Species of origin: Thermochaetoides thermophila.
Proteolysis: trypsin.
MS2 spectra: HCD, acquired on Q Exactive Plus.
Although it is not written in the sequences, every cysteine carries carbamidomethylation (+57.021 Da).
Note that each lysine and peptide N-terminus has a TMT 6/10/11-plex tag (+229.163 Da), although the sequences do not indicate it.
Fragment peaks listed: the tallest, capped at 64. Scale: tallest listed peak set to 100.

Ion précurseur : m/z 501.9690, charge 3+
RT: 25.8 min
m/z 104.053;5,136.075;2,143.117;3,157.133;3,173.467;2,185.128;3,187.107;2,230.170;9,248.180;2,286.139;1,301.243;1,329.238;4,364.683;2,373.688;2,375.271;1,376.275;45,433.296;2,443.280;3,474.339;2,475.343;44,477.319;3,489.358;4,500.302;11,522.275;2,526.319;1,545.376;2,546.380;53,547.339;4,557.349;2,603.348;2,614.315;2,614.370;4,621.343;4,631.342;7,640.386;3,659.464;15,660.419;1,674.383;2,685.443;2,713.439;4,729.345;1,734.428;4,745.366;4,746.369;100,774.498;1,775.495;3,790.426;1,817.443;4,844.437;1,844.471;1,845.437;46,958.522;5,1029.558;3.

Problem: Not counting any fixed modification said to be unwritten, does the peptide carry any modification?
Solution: No, nothing to report.

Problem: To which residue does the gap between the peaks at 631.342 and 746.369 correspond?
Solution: A gap of 115.027 fits aspartate (D), residue mass 115.027.

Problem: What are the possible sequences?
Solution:
  VNGMDVLAVK (confidence 99%)

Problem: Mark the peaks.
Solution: y1 +K = 376.275, y2 +V = 475.343, y3 +A = 546.380, y4 +L = 659.464, b1 +V = 329.238, b2 +N = 443.280, b3 +G = 500.302, b4 +M = 631.342, b5 +D = 746.369, b6 +V = 845.437, b7 +L = 958.522, b8 +A = 1029.558, b4-NH3 = 614.315, b5-NH3 = 729.345, a1 = 301.243, a4 = 603.348, a6 = 817.443, internal LA-CO = 157.133, internal LA = 185.128, M immonium = 104.053, cleaved tag = 230.170

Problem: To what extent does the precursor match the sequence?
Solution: Since the calculated m/z is 501.9705, the error works out to -3.0 ppm.

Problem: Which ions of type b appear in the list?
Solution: b1, b2, b3, b4, b5, b6, b7 and b8.